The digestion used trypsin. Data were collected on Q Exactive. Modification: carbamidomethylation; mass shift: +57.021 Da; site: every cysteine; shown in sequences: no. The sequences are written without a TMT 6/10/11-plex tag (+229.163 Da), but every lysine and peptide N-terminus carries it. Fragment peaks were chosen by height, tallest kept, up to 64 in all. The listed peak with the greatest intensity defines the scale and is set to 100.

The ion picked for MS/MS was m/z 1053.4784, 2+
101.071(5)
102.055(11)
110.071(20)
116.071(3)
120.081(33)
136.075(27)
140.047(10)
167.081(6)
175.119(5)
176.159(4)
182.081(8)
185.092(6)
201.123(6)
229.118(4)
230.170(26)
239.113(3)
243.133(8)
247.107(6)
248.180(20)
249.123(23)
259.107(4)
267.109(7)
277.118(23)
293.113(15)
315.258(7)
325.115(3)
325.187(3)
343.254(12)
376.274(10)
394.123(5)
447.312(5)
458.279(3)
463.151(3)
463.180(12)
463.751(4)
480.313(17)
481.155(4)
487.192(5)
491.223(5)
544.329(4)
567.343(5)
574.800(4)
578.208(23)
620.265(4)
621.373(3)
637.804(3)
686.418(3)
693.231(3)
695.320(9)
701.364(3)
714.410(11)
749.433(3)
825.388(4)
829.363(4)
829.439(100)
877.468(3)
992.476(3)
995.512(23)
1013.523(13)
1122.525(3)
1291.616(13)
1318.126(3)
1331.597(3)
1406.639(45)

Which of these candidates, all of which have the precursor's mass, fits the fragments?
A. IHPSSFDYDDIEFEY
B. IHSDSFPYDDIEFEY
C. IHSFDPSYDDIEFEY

C fits best. b and y ion matches: 6 for A, 7 for B and 9 for C.

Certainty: high, 99%
What each peak is: 102.055 is E immonium; 110.071 is H immonium; 120.081 is F immonium; 136.075 is Y immonium; 167.081 is int(PS-H2O); 182.081 is y1; 185.092 is int(PS); 201.123 is int(DI-CO); 229.118 is int(DI); 230.170 is cleaved tag; 243.133 is int(IE); 249.123 is int(EF-CO); 259.107 is int(EF-H2O); 277.118 is int(EF); 293.113 is y2-H2O; 315.258 is a1; 343.254 is b1; 394.123 is int(YDD); 463.180 is int(DPSY); 480.313 is b2; 481.155 is int(SYDD); 487.192 is int(HSFD); 567.343 is b3; 578.208 is int(PSYDD); 686.418 is a4; 714.410 is b4; 829.439 is b5; 995.512 is b7-H2O; 1013.523 is b7; 1291.616 is b9; 1406.639 is b10